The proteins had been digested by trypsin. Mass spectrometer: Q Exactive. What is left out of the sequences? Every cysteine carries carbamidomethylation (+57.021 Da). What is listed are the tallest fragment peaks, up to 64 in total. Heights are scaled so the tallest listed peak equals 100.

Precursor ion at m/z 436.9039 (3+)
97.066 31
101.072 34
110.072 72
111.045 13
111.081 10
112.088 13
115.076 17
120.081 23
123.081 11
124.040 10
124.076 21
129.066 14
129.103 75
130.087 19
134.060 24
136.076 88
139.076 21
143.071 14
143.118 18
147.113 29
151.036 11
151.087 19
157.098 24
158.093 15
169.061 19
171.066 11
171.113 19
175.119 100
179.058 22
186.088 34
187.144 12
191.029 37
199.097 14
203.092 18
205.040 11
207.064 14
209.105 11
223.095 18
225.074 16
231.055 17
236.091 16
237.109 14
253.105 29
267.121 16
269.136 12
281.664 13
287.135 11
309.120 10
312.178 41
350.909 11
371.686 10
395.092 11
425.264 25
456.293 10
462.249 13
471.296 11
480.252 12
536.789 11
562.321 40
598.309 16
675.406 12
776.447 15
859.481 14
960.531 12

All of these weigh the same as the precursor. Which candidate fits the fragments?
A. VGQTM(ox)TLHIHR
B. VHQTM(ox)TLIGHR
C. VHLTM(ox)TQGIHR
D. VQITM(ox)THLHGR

The answer is A. A count of matched b and y ions gives 9 for A, 3 for B, 5 for C and 1 for D.

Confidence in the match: probable, 90%
Fragment ions: {"y1": 175.12, "a2": 129.10, "imm. H": 110.07, "y2": 312.18, "y4": 562.32, "imm. Q": 101.07, "y3": 425.26, "b2": 157.10, "y1-NH3": 158.09, "y6": 776.45, "y4++": 281.66, "imm. R-NH3": 112.09, "y7++": 462.25, "y5": 675.41, "internal GQT": 287.14}